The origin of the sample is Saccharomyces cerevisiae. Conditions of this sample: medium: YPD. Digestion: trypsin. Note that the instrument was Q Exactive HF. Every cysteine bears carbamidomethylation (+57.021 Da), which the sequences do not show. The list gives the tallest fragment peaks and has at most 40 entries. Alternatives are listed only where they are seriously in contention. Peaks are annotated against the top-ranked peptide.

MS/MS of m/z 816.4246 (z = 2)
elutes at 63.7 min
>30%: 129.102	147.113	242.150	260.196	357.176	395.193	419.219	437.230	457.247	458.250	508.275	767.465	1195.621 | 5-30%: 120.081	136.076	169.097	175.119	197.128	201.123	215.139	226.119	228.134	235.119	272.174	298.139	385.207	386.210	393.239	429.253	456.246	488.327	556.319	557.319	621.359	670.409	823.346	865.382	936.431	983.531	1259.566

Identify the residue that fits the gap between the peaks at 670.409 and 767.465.
The gap is 97.056, which matches proline (P), residue mass 97.053.

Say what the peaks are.
y1-H2O (129.102); y1 (147.113); y2 (260.196); a2 (272.174); int PAE (298.139); int EPPA (395.193); b3-H2O (419.219); b3 (437.230); int PPAEL (508.275); int PPAELL (621.359); y6 (670.409); y7 (767.465); b7 (865.382); y9 (983.531); y11 (1195.621); b11 (1259.566)

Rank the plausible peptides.
WLHPDSEPPAELLK
Estimated probability: 0.99
Other possibilities: nothing close

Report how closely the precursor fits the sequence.
The mass error is -0.5 ppm, as the calculated m/z is 816.4250.